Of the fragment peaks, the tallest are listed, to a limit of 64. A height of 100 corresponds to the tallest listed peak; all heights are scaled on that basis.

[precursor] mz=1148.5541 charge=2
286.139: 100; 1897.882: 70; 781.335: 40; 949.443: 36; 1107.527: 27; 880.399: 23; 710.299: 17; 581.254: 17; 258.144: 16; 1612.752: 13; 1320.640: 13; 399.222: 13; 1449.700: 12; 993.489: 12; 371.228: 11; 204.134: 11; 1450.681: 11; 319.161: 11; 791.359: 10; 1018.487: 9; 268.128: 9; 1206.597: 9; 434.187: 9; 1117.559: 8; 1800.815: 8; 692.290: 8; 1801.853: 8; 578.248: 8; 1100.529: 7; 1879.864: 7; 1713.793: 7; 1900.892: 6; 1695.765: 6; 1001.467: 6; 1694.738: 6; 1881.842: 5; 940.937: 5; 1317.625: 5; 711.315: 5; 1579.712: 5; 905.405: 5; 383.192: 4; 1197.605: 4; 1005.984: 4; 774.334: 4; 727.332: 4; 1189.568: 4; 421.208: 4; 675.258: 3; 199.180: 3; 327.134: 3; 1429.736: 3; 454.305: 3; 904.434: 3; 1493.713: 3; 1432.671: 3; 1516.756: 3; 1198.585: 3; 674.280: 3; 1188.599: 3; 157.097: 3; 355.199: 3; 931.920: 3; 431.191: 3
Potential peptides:
* GDIIPSTYENVNLVAEFDDGK | near certain, 99%
Molecular formula: C101H154N24O37 | Precursor error: +1.3 ppm | Intensity explained: 74% | Bond coverage: 16 of 20 | Taxon: Aquifex aeolicus
Matched peaks: 286.14 [b3+]; 1897.88 [y17+]; 781.34 [y7+]; 949.44 [y17++]; 1107.53 [y10+]; 880.40 [y8+]; 710.30 [y6+]; 581.25 [y5+]; 258.14 [a3+]; 1612.75 [y14+]; 1320.64 [y12+]; 399.22 [b4+]; 993.49 [y9+]; 371.23 [a4+]; 204.13 [y2+]; 319.16 [y3+]; 268.13 [b3-H2O+]; 1206.60 [y11+]; 434.19 [y4+]; 1800.82 [y16+]; 692.29 [y6-H2O+]; 578.25 [internal-PSTYE]; 1879.86 [y17-H2O+]; 1713.79 [y15+]; 940.94 [y17-NH3++]; 1005.98 [y18++]; 1189.57 [b11+]

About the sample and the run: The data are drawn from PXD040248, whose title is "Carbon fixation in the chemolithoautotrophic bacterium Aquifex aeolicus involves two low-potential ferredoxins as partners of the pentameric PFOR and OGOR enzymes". The origin of the sample is Aquifex aeolicus. Shotgun proteomic profiling of the chemolithoautotrophic hyperthermophile Aquifex aeolicus grown on hydrogen, thiosulfate and CO2, to check which carbon fixation enzymes (reverse TCA cycle, putative Wood-Ljungdahl-like pathway) are produced. These two runs are duplicate total-protein extracts prepared with the S-Trap method; there is no experimental contrast. The sample: strain: VF5; material: cells; medium: SME mineral medium with thiosulfate under H2/CO2; time: late exponential phase; extract: total protein extract (5% SDS), S-Trap digestion. Proteolysis: trypsin. Spectra were acquired by HCD fragmentation; the instrument was Q Exactive.